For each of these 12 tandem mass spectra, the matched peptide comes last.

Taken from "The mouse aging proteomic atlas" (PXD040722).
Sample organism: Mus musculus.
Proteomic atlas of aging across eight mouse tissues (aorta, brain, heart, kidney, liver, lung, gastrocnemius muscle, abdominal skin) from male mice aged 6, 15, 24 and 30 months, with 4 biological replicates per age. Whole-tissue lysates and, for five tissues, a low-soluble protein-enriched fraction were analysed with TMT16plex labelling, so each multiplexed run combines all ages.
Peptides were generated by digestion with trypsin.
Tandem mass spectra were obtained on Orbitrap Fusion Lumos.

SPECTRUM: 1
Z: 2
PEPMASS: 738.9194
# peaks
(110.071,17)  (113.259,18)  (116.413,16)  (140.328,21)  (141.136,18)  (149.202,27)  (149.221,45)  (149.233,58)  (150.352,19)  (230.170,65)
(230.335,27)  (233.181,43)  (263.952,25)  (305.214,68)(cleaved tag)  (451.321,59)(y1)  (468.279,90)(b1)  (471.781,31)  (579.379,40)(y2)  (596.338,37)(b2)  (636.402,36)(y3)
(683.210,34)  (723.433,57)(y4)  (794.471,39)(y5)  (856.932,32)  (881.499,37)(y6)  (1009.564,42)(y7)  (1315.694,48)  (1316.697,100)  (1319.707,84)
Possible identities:
1. (tmtpro)-YQSASGQK(tmtpro) [confident, 99%]
Calculated monoisotopic mass: 1475.8229 Da
Share of listed intensity explained: 41%
Protein match: Tetratricopeptide repeat protein 5 (Ttc5, Q99LG4)
Protein positions: 309-316
Taxon: Mus musculus
Order not fixed by the main ion series: none

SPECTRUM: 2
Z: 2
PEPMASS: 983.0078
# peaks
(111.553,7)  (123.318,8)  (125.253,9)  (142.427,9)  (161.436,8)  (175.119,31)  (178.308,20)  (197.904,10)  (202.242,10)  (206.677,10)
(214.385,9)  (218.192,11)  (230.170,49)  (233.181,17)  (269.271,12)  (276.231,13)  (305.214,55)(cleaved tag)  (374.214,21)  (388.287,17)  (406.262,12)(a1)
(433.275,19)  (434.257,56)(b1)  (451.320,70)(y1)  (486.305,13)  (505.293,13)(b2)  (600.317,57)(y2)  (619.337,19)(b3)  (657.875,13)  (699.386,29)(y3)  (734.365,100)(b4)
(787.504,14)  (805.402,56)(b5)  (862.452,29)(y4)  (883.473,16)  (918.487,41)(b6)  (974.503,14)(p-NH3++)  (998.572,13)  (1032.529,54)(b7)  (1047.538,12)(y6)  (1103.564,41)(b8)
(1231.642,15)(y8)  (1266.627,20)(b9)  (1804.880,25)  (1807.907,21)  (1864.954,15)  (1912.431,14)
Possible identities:
1. [+304.2071]-EANDALNAYVC[+45.9877]K[+304.2071] [probable, 90%]
Protein match: Integrator complex subunit 3 (Ints3, Q7TPD0)
Protein positions: 69-80
Taxon: Mus musculus

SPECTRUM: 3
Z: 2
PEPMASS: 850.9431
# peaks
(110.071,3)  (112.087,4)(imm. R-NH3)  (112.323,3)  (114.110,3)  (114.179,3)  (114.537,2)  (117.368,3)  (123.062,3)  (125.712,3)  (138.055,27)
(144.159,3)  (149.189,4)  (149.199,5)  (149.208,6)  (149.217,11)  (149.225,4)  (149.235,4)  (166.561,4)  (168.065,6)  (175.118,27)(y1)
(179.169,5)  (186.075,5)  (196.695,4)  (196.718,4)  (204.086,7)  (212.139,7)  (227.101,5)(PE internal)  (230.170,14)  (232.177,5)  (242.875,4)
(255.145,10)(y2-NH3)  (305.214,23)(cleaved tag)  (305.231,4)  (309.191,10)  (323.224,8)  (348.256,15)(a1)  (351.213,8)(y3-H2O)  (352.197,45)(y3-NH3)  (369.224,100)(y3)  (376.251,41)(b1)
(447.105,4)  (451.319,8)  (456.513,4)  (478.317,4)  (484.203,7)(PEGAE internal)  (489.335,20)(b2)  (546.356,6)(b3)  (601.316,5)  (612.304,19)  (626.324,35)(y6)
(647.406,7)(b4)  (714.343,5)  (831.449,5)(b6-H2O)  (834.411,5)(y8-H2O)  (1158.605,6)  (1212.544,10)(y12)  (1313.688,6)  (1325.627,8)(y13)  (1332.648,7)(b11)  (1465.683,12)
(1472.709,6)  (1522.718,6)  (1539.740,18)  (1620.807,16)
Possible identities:
1. (tmtpro)-ALGTSDPEGAEPPR [confident, 99%]
Calculated monoisotopic mass: 1699.8702 Da
Share of listed intensity explained: 57%
Protein match: V-set and immunoglobulin domain-containing protein 10-like (Vsig10l, D3YZF7)
Protein positions: 329-342
Taxon: Mus musculus
Order not fixed by the main ion series: S5-E8, G9-E11

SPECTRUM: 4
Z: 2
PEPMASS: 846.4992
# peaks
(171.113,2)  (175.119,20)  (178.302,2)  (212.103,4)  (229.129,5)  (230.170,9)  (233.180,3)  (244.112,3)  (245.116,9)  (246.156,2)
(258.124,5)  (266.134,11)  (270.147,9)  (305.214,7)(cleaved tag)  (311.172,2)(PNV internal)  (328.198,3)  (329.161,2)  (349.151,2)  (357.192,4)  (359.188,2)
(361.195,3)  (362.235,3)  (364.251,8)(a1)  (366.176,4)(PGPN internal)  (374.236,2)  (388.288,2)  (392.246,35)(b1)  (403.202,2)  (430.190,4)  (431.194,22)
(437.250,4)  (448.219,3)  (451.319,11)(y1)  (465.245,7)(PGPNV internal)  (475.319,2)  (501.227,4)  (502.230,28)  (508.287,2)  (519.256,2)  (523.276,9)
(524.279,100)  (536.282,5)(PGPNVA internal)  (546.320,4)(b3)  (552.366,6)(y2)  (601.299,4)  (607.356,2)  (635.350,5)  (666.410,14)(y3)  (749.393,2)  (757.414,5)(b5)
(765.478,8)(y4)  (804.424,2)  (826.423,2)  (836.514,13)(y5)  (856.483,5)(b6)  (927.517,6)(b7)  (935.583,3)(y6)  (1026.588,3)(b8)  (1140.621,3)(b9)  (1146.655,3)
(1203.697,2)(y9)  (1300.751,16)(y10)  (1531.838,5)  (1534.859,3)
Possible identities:
1. (tmtpro)-SPGPNVAVNTK(tmtpro) [confident, 99%]
Calculated monoisotopic mass: 1690.9863 Da
Share of listed intensity explained: 34%
Protein match: Basement membrane-specific heparan sulfate proteoglycan core protein (Hspg2, Q05793)
Protein positions: 3635-3645
Taxon: Mus musculus
Order not fixed by the main ion series: P4-N5

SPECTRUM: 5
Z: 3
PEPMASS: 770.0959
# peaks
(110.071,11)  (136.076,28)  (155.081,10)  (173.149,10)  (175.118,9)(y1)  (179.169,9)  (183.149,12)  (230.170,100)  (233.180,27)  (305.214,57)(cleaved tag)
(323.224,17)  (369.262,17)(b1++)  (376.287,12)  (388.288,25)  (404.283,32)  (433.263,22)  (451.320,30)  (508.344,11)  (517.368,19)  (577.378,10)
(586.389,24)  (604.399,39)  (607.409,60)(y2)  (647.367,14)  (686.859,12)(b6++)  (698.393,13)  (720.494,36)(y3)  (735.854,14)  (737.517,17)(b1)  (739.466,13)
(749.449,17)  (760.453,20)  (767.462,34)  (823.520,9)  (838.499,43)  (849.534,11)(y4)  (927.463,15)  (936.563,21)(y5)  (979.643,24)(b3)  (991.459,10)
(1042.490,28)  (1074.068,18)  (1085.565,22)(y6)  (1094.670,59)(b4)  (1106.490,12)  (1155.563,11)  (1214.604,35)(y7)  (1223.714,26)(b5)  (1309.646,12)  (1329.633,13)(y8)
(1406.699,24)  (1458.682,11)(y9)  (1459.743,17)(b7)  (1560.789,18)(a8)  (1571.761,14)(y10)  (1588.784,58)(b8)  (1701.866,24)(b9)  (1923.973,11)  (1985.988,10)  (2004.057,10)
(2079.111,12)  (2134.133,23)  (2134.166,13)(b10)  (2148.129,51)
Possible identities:
1. [+304.2071]-K[+304.2071]LEDEC[+45.9877]SELK[+304.2071]R [probable, 90%]
Protein match: Myosin-7 (Myh7, Q91Z83)
Protein positions: 942-952
Taxon: Mus musculus

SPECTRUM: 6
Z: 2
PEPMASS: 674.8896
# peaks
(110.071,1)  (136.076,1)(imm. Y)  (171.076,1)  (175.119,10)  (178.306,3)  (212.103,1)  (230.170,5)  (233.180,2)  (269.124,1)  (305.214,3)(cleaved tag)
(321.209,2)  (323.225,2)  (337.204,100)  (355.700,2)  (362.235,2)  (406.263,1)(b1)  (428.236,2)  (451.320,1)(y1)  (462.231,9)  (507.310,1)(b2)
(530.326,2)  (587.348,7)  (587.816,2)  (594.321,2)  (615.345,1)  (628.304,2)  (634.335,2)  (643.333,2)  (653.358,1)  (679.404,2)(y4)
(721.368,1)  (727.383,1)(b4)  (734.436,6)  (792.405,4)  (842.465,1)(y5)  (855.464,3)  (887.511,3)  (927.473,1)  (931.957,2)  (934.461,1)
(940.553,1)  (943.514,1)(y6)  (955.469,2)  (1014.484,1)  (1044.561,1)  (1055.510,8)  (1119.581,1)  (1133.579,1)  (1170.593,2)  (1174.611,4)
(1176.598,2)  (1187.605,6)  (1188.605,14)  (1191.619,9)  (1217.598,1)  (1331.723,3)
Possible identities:
1. (tmtpro)-TTYGNGK(tmtpro) [probable, 90%]
Calculated monoisotopic mass: 1347.7644 Da
Share of listed intensity explained: 5%
Protein match: Uridylate-specific endoribonuclease (Endou, Q3V188)
Protein positions: 393-399
Taxon: Mus musculus
Order not fixed by the main ion series: N5-G6

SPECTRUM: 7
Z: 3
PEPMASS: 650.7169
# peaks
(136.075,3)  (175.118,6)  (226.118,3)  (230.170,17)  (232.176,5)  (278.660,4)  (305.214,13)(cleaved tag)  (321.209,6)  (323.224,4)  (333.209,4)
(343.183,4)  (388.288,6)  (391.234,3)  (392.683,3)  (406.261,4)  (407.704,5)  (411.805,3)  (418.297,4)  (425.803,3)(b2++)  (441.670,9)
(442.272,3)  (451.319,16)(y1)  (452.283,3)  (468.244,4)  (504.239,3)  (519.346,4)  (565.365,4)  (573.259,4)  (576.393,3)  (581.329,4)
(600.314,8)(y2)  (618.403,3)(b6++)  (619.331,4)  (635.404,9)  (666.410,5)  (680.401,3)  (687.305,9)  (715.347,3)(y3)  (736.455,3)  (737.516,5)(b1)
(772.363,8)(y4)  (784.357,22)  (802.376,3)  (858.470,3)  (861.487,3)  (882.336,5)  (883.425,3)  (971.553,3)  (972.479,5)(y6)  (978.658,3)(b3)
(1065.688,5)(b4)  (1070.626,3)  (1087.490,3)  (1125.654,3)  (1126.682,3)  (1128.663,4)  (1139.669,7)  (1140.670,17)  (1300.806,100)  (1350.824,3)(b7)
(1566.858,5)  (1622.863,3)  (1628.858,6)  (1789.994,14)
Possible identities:
1. [+304.2071]-K[+304.2071]IQSLGDC[+45.9877]K[+304.2071] [probable, 90%]
Protein match: Alanine--tRNA ligase, cytoplasmic (Aars1, Q8BGQ7)
Protein positions: 396-404
Taxon: Mus musculus

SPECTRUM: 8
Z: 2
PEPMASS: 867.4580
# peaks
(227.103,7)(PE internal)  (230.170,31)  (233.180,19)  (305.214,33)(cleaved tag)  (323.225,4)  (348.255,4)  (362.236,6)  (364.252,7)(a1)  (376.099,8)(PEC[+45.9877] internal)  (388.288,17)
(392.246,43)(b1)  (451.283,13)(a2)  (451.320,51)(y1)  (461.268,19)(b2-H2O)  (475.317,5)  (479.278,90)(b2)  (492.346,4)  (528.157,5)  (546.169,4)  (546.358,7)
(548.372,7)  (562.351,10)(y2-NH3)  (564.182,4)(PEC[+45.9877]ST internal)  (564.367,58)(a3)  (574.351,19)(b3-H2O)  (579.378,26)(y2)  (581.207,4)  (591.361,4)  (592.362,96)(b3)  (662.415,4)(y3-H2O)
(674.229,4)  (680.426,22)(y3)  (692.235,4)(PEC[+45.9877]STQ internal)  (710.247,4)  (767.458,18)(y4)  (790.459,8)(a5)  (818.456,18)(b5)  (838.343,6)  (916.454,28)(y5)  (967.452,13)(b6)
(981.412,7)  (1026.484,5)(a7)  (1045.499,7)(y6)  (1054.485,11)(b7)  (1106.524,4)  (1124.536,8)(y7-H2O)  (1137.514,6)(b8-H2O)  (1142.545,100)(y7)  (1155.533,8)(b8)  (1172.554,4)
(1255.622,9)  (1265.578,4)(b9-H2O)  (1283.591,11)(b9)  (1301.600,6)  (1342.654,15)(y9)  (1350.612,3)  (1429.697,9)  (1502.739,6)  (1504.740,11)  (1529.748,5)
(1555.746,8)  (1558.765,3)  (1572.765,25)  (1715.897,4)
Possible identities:
1. [+304.2071]-SSLPEC[+45.9877]STQK[+304.2071] [probable, 90%]
Protein match: Apoptotic chromatin condensation inducer in the nucleus (Acin1, Q9JIX8)
Protein positions: 508-517
Taxon: Mus musculus

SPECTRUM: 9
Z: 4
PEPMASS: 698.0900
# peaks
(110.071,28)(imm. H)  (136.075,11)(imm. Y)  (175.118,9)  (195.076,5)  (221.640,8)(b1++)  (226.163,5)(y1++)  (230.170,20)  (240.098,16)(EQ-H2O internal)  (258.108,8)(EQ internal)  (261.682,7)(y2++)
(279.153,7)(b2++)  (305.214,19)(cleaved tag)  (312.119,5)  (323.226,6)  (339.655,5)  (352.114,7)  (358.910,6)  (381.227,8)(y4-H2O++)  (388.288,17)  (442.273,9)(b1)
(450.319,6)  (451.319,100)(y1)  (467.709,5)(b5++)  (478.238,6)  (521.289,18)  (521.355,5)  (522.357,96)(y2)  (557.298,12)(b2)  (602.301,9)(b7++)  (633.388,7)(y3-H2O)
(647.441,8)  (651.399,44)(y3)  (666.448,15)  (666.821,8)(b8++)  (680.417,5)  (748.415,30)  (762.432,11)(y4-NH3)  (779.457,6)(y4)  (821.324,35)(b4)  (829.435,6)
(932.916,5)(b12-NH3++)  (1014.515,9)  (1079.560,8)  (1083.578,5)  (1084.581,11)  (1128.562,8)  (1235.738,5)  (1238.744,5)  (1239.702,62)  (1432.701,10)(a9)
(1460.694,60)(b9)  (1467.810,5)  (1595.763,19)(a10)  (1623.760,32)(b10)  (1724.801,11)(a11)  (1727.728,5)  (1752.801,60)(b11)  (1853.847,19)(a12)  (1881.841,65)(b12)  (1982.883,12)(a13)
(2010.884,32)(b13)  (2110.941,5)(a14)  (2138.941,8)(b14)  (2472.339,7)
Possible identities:
1. [+304.2071]-HDC[+45.9877]DLLREQYEEEQEAK[+304.2071] [probable, 90%]

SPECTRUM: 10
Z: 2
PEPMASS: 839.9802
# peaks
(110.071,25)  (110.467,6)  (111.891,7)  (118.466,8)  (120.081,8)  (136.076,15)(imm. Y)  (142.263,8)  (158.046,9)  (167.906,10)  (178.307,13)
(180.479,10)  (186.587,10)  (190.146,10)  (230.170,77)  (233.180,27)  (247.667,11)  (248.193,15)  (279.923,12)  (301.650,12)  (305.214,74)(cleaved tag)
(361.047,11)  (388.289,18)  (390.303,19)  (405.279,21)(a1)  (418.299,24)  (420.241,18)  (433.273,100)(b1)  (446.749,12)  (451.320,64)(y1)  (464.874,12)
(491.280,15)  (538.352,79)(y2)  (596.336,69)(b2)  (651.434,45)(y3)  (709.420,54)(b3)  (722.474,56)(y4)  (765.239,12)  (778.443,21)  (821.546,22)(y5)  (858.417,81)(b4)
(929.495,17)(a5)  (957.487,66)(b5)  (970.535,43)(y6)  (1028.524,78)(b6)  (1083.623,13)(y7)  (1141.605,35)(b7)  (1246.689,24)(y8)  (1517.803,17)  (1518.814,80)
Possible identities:
1. [+304.2071]-QYLC[+45.9877]VALSK[+304.2071] [probable, 90%]

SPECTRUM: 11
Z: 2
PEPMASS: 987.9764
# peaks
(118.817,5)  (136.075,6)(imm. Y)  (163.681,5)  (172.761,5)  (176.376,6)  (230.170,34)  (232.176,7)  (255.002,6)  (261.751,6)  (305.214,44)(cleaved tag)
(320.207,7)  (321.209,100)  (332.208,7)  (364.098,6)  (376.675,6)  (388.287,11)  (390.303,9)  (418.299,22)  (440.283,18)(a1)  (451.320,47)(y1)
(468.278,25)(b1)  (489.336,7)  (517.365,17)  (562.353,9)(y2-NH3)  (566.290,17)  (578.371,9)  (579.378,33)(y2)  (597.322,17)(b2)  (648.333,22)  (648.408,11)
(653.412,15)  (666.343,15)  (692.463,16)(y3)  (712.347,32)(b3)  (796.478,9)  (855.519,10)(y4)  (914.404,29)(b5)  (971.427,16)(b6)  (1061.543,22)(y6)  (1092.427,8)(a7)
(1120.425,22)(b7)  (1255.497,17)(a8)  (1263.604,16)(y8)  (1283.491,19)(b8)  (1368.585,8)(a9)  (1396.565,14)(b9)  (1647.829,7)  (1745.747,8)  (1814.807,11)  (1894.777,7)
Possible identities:
1. [+304.2071]-YEDSDGC[+45.9877]YLQK[+304.2071] [probable, 90%]
Protein match: Cholecystokinin receptor type A (Cckar, O08786)
Protein positions: 270-280
Taxon: Mus musculus

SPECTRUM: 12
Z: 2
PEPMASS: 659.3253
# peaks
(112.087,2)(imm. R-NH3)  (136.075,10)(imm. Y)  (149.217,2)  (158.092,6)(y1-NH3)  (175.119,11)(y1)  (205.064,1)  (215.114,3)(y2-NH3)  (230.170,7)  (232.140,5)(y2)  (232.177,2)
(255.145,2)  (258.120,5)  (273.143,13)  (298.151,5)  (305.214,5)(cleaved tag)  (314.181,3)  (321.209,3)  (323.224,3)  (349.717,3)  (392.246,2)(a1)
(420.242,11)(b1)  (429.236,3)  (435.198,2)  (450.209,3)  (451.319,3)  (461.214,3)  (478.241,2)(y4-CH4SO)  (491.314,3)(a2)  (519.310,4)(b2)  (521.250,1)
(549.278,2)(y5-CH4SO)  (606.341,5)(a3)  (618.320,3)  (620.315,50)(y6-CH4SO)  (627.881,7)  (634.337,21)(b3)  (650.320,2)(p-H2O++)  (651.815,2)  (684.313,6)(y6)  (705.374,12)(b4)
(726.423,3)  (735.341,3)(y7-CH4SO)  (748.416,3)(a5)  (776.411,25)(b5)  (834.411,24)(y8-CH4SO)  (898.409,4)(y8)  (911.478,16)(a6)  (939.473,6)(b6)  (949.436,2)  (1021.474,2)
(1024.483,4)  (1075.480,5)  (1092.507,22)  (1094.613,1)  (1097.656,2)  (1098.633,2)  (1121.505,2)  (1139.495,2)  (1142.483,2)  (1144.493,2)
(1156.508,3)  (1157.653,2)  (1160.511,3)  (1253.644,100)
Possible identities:
1. (tmtpro)-DVDAAYM(ox)GR [confident, 99%]
Calculated monoisotopic mass: 1316.6355 Da
Share of listed intensity explained: 51%
Protein match: Keratin, type II cytoskeletal 79 (Krt79, Q8VED5)
Protein positions: 250-258
Taxon: Mus musculus
Order not fixed by the main ion series: none